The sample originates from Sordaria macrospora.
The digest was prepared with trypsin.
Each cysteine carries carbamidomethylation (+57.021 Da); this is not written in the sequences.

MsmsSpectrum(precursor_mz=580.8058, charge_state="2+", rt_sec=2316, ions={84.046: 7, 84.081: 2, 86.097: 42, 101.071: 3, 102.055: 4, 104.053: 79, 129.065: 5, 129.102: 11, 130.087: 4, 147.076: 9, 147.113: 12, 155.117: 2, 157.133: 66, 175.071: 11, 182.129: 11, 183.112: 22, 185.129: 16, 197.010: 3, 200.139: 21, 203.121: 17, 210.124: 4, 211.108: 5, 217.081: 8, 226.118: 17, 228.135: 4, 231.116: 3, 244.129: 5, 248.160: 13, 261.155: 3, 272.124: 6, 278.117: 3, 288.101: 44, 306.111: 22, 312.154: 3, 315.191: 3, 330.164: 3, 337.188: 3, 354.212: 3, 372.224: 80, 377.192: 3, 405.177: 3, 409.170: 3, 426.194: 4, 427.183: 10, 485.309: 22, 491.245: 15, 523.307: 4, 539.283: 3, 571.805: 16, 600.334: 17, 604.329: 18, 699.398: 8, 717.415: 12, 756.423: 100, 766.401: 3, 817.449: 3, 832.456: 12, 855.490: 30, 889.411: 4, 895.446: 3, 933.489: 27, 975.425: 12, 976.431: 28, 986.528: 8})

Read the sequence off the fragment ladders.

A neutral mass of 1159.597 Da follows from the precursor at m/z 580.8058 with charge 2+.

Here is the y series, read from the C-terminus and starting from water plus a proton (19.018):
y1 147.113: +128.095 = K
y3 372.224: +225.111 = possibly P + Q
y4 485.309: +113.085 = L/I
y5 600.334: +115.025 = D
y6 699.398: +99.064 = V
y7 756.423: +57.025 = G
y8 855.490: +99.067 = V
y9 986.528: +131.038 = M
Gap between the last y ion and the whole peptide (MH+): 174.08 = a gap consistent with S + S

The b-ion series, read from the N-terminus, with a start of 1.007 (one proton):
b2 175.071: +174.064 = a gap consistent with S + S
b3 306.111: +131.040 = M
b4 405.177: +99.066 = V

Putting the steps together: (174.064 Da)MVGVDL(225.111 Da)K. This is not a full sequence. Each L may be isoleucine.

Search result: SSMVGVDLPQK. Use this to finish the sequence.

174.064 Da is SS, whose residues add up to 174.064.
225.111 Da is PQ, whose residues add up to 225.111.
Calculated mass 1159.591 Da; observed 1159.597 Da.

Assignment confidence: 99%
Peak annotations:
m/z 84.046: immonium Q-17
m/z 84.081: immonium K-17
m/z 86.097: immonium L/I
m/z 101.071: immonium Q
m/z 104.053: immonium M
m/z 129.102: y1-18
m/z 130.087: y1-17
m/z 147.076: a2
m/z 147.113: y1
m/z 175.071: b2
m/z 203.121: internal-MV-28
m/z 226.118: internal-PQ
m/z 231.116: internal-MV
m/z 272.124: internal-GVD
m/z 278.117: a3
m/z 288.101: b3-18
m/z 306.111: b3
m/z 354.212: y3-18
m/z 372.224: y3
m/z 405.177: b4
m/z 485.309: y4
m/z 571.805: prec-18^2
m/z 600.334: y5
m/z 699.398: y6
m/z 756.423: y7
m/z 855.490: y8
m/z 986.528: y9